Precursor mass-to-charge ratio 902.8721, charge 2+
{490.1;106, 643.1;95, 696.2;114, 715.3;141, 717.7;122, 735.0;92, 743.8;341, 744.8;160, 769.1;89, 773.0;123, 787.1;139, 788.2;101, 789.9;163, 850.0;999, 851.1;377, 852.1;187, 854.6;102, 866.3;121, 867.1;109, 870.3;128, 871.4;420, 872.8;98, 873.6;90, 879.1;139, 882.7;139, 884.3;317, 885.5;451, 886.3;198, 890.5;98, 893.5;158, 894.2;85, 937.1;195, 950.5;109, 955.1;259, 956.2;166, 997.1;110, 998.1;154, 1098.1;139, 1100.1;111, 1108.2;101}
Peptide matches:
* LFEDAMTM[+15.9949]PGGMGEM[+15.9949]R 45%
* LFEDAMTM[+15.9949]PGGM[+15.9949]GEMR 40%
Precursor neutral mass: 1803.730 Da
What each peak is (best match):
y6 696.2
y8 850.0
y9 997.1
y10 1098.1
b8 955.1
y7-H2O 735.0
b8-H2O 937.1
y8 isotope 851.1
b8 isotope 956.2

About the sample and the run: The digesting enzyme was trypsin. Peptide fragmentation: CID. Fragment m/z values are accurate only to about 0.5.